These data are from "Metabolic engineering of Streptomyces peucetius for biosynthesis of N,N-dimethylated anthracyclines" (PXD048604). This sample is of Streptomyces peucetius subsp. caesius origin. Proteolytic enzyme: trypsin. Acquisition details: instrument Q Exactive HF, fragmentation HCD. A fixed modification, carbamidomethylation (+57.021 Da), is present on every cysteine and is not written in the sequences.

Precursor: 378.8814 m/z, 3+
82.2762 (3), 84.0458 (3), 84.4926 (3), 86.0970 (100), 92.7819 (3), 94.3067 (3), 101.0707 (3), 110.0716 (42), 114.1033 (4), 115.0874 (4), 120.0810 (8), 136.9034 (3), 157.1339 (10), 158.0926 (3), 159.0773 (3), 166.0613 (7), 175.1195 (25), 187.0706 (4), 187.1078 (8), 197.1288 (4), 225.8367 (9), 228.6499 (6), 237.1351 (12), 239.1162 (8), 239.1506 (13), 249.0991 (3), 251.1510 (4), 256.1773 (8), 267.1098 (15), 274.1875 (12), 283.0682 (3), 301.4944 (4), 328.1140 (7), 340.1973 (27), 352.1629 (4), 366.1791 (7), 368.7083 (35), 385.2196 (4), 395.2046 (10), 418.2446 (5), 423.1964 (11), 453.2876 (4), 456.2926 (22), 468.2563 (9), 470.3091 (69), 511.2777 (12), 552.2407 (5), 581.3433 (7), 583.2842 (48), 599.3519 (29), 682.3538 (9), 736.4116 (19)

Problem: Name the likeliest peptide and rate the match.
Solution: IADVHEPVVR (very strong)

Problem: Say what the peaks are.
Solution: 84.0458 = Imm-E-H2O, 86.0970 = Imm-L/I, 110.0716 = Imm-H, 157.1339 = a2, 158.0926 = y1-NH3, 159.0773 = int(AD-CO), 175.1195 = y1, 187.0706 = int(AD), 197.1288 = int(PV), 237.1351 = int(VH), 239.1162 = int(HE-CO), 249.0991 = int(HE-H2O), 256.1773 = y2-H2O, 267.1098 = int(HE), 274.1875 = y2, 352.1629 = int(DVH), 366.1791 = int(VHE), 368.7083 = y6^2, 418.2446 = y7^2, 423.1964 = int(ADVH), 453.2876 = y4-NH3, 470.3091 = y4, 511.2777 = y9^2, 581.3433 = y5-H2O, 599.3519 = y5, 736.4116 = y6

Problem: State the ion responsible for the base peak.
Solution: The peak at m/z 86.0970 belongs to Imm-L/I, i.e. the immonium ion of leucine or isoleucine.

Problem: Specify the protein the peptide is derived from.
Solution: Elongation factor 4 (lepA, A0ABY6I518), residues 414 to 423.

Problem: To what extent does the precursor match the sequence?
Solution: Error in ppm: +2.7 (calculated m/z 378.8804).

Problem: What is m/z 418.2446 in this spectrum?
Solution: m/z 418.2446 is labelled y7^2, which refers to the last 7 residues (VHEPVVR), charge 2+.